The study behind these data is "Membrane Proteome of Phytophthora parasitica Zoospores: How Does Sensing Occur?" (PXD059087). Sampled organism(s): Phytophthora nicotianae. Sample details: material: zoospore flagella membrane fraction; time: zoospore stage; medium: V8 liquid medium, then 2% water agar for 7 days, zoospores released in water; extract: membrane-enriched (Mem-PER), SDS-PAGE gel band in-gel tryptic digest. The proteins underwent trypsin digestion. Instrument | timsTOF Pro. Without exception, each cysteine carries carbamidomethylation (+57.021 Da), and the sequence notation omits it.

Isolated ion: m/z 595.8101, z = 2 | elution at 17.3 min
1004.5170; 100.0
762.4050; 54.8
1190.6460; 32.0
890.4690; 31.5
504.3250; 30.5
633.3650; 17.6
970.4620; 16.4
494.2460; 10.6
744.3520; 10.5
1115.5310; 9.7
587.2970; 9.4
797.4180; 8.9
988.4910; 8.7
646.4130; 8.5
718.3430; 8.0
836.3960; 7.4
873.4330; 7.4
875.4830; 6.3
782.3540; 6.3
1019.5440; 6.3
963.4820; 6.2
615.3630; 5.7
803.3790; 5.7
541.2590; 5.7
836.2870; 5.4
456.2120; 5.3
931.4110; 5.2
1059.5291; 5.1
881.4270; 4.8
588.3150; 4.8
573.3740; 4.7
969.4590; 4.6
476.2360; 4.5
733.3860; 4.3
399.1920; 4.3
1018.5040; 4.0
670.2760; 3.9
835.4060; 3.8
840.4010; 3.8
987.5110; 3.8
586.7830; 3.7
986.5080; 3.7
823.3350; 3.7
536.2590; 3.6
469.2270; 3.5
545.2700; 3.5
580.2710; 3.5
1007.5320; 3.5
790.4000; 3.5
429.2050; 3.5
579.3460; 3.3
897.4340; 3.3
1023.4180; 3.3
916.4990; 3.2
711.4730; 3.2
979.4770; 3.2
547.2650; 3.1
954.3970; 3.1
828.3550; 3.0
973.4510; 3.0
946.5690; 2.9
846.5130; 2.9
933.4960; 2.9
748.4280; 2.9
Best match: SVNQEEPIFK [secure, 99%]
Modifications: none
Chemical formula: C53H83N13O18
Calculated mass: 1189.5979 Da
Error: +6.5 ppm
Explained intensity: 51%
Bonds covered: 6 of 9
Precursor neutral mass: 1189.606 Da
Order not shown by the fragments: S1-V2, P7-I8, F9-K10
Peak identities: y8 at 1004.5170; y6 at 762.4050; y7 at 890.4690; y4 at 504.3250; y5 at 633.3650; y8-NH3++ at 494.2460; prec-NH3++ at 587.2970; y7-NH3 at 873.4330; y5-H2O at 615.3630; b6-NH3 at 670.2760; y8-H2O isotope at 987.5110; y8-H2O at 986.5080; b4 at 429.2050; b8 at 897.4340